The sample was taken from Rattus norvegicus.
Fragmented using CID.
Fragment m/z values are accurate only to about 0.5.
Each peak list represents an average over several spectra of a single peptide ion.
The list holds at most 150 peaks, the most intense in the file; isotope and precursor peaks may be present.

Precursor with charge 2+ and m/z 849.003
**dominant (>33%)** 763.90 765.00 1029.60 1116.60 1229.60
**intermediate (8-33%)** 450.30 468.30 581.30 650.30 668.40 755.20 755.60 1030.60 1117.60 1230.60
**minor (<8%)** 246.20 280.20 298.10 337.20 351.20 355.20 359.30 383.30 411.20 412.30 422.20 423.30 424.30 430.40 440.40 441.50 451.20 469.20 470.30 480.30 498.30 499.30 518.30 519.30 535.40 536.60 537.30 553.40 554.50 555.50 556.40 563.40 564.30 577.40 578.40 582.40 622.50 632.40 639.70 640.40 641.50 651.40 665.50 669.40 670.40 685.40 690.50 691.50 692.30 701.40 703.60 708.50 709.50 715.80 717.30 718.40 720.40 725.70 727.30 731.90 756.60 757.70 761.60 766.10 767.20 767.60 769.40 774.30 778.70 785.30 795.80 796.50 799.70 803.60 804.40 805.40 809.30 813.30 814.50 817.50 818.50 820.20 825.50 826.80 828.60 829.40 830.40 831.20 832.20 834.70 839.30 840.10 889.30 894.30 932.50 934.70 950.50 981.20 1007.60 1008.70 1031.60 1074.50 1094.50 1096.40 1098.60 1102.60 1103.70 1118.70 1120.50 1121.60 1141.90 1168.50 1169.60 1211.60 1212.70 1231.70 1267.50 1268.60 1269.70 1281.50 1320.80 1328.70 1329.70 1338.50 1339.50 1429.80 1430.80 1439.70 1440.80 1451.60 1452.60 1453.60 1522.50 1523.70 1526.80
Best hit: GIPTVLSPELLFALAR, probability 99%
Modified residues: none | Elemental formula: C80H133N19O21 | Theoretical neutral mass: 1695.9923 Da | Order not shown by the fragments: G1-I2, P3-T4, P8-L10, A13-R16
Ion assignments:
- 430.40: y4
- 440.40: a5
- 450.30: b5-18
- 451.20: b5-18+i
- 468.30: b5
- 469.20: b5+i
- 553.40: a6
- 563.40: b6-18
- 564.30: b6-18+i
- 577.40: y5
- 578.40: y5+i
- 581.30: b6
- 582.40: b6+i
- 640.40: a7
- 650.30: b7-18
- 651.40: b7-18+i
- 668.40: b7
- 669.40: b7+i
- 690.50: y6
- 691.50: y6+i
- 755.20: y14-18(2+)
- 763.90: y14(2+)
- 1029.60: y9
- 1030.60: y9+i
- 1116.60: y10
- 1117.60: y10+i
- 1120.50: b11
- 1121.60: b11+i
- 1229.60: y11
- 1230.60: y11+i
- 1328.70: y12
- 1329.70: y12+i